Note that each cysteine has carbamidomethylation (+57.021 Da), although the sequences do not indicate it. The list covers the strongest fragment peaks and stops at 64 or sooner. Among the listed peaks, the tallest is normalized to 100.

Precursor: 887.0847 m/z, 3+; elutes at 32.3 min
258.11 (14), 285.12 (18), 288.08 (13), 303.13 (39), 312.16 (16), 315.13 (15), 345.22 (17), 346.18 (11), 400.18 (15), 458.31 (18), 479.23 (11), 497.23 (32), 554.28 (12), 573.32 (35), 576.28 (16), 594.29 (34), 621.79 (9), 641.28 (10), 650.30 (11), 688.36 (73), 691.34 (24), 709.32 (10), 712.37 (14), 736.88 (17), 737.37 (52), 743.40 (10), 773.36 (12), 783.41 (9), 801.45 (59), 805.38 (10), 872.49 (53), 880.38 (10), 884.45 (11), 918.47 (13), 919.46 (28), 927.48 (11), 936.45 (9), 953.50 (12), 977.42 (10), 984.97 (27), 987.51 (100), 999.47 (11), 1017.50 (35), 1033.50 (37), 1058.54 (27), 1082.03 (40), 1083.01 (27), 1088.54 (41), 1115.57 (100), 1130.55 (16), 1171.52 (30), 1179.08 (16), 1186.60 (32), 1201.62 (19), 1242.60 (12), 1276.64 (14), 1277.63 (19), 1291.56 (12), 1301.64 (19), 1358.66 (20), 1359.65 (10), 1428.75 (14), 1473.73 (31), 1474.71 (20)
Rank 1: GSASPPPPPPEATDGDAGADALDDLLGR (high, 99%)
Mods: none; Chemical formula: C112H175N31O44; Calculated monoisotopic mass: 2658.2409 Da; Precursor error: -3.2 ppm; Intensity explained: 59%; Bonds covered: 17 of 27; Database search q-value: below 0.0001; From protein: General secretion pathway protein E, N-terminal domain protein (MXAN_4666, Q1D3E1); Protein's organism: Myxococcus xanthus; Observed mass: 2658.232 Da; Residues the ladder does not order: G1-S4, P10-D14, L26-R28
What each peak is: 258.11 ADA internal | 285.12 b4-18 | 288.08 DGD internal | 303.13 b4 | 315.13 DAGA internal | 345.22 y3 | 400.18 b5 | 458.31 y4 | 479.23 b6-18 | 497.23 b6 | 576.28 b7-18 | 594.29 b7 | 688.36 y6 | 691.34 b8 | 801.45 y7 | 872.49 y8 | 936.45 y19(2+) | 984.97 y20(2+) | 987.51 y9 | 1033.50 y21(2+) | 1058.54 y10 | 1082.03 y22(2+) | 1115.57 y11 | 1130.55 y23(2+) | 1179.08 y24(2+) | 1186.60 y12 | 1301.64 y13 | 1358.66 y14

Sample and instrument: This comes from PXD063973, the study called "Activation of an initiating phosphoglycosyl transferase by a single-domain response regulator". The sample comes from Myxococcus xanthus DK 1622. Recorded for this sample: strain: DK1622 background; material: cells. The protease used was trypsin. Note that the data were acquired on Orbitrap Exploris 480 with HCD fragmentation.